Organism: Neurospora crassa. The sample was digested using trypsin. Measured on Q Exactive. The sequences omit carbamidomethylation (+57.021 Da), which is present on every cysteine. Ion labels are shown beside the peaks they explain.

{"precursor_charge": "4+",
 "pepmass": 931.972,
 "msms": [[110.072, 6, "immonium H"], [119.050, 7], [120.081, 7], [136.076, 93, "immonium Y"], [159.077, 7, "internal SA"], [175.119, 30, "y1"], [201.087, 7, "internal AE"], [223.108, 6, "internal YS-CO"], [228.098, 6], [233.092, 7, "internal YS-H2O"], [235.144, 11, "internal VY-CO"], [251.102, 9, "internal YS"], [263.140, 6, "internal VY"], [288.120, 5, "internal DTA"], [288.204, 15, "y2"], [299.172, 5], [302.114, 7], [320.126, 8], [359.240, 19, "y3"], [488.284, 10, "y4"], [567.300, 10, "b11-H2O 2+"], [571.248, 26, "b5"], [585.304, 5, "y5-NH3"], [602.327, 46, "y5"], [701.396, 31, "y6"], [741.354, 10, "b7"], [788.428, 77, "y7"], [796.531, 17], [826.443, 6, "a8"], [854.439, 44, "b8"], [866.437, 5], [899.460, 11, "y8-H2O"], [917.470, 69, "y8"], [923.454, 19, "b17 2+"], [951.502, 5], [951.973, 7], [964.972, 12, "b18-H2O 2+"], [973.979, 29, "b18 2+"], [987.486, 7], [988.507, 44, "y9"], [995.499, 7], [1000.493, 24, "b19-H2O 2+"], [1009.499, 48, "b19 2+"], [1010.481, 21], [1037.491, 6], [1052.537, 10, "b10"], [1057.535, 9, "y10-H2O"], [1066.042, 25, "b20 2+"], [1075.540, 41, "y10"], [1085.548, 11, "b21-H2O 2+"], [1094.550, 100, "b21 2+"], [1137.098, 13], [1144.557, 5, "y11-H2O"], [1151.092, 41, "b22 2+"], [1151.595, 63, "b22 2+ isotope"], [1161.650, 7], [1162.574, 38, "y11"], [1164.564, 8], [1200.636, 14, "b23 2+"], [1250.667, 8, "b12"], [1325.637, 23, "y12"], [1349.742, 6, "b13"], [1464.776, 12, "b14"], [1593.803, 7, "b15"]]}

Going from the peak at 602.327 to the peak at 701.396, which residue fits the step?
The distance between the peaks is 99.069, which fits the residue mass of valine (V), 99.068.

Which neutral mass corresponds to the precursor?
Take the m/z, subtract 1.00728, multiply what remains by 4, and you get 3723.859 Da.

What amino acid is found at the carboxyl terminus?
R = arginine.

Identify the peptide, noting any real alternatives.
SDRPDGLLPTVVVDEHDTALGLVYSSAESVNEALR (99%)

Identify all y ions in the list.
y1, y2, y3, y4, y5, y6, y7, y8, y9, y10, y11 and y12.

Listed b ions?
b5, b7, b8, b10, b12, b13, b14, b15, b17, b18, b19, b20, b21, b22 and b23.

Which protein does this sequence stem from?
Histidine biosynthesis trifunctional protein (his-3, P07685), residues 203 to 237.